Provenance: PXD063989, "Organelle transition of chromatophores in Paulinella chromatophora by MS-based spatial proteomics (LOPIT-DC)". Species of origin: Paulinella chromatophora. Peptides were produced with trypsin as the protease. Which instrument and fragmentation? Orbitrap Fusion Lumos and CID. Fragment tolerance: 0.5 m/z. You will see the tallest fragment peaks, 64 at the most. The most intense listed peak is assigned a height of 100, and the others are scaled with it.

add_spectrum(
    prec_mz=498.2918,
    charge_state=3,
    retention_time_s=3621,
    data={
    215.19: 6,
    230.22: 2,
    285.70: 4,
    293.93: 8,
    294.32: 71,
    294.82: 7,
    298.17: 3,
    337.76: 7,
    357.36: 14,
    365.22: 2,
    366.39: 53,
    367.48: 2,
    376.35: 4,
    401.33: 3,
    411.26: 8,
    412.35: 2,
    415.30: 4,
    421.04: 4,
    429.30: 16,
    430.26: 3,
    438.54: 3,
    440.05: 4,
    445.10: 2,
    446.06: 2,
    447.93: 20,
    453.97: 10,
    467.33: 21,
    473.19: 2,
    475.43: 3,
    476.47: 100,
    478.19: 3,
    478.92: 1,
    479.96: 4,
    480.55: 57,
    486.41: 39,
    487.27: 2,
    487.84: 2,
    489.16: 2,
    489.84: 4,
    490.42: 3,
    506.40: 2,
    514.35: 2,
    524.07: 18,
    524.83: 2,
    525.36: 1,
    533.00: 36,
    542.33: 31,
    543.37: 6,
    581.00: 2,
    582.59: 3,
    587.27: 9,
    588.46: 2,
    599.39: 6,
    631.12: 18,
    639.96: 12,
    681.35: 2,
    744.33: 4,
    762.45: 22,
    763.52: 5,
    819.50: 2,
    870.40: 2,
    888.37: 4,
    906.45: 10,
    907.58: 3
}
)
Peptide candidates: {"ITTIIGYGSPNK[TMT6plex]": "secure, 99%"}
Modified residues: a TMT 6/10/11-plex tag on K12; Theoretical neutral mass: 1491.8500 Da; Share of listed intensity explained: 66%; Backbone bonds with an ion: 9 of 11; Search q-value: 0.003; From protein: Transketolase (PCC_0465, B1X4N5); Residues: 250-261
Annotated peaks:
m/z 376.35: y1
m/z 490.42: y2
m/z 587.27: y3
m/z 294.32: y3²⁺
m/z 337.76: y4²⁺
m/z 366.39: y5²⁺
m/z 447.93: y6²⁺
m/z 476.47: y7²⁺
m/z 533.00: y8²⁺
m/z 639.96: y10²⁺
m/z 215.19: b2
m/z 429.30: b4
m/z 542.33: b5
m/z 599.39: b6
m/z 762.45: b7
m/z 819.50: b8
m/z 906.45: b9
m/z 453.97: b9²⁺
m/z 467.33: y7-H2O²⁺
m/z 298.17: b3-H2O
m/z 411.26: b4-H2O
m/z 412.35: b4-H2O+i
m/z 430.26: b4+i
m/z 543.37: b5+i
m/z 588.46: y3+i
m/z 763.52: b7+i
m/z 907.58: b9+i